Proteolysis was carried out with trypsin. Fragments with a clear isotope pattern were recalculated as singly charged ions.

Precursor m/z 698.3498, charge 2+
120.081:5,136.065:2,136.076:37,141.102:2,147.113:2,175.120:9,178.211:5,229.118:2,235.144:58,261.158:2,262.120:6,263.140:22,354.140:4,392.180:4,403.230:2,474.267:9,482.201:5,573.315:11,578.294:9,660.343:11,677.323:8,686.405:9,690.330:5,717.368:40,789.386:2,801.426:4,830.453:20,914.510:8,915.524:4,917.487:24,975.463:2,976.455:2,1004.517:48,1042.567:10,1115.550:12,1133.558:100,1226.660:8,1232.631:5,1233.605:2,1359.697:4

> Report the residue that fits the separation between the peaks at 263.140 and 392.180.
Difference 129.040, in line with glutamate (E) (residue mass 129.043).

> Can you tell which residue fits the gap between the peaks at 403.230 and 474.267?
The residue mass of alanine (A) is 71.037, which matches the gap of 71.037.

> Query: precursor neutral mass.
It comes to 1394.685 Da, via (m/z − 1.00728) × 2.

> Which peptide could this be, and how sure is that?
1. YVESSLGWAVER (99%)

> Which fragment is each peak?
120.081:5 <n/a>,136.065:2 <n/a>,136.076:37 <Y immonium>,141.102:2 <n/a>,147.113:2 <n/a>,175.120:9 <y1>,178.211:5 <n/a>,229.118:2 <internal-VE>,235.144:58 <a2>,261.158:2 <n/a>,262.120:6 <n/a>,263.140:22 <b2>,354.140:4 <n/a>,392.180:4 <b3>,403.230:2 <y3>,474.267:9 <y4>,482.201:5 <n/a>,573.315:11 <n/a>,578.294:9 <n/a>,660.343:11 <y5>,677.323:8 <n/a>,686.405:9 <n/a>,690.330:5 <n/a>,717.368:40 <y6>,789.386:2 <n/a>,801.426:4 <n/a>,830.453:20 <y7>,914.510:8 <n/a>,915.524:4 <n/a>,917.487:24 <y8>,975.463:2 <b9-H2O>,976.455:2 <n/a>,1004.517:48 <y9>,1042.567:10 <n/a>,1115.550:12 <y10-H2O>,1133.558:100 <y10>,1226.660:8 <n/a>,1232.631:5 <y11>,1233.605:2 <n/a>,1359.697:4 <n/a>

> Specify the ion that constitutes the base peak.
The m/z 1133.558 peak is y10, meaning the last 10 residues (ESSLGWAVER), charge 1+.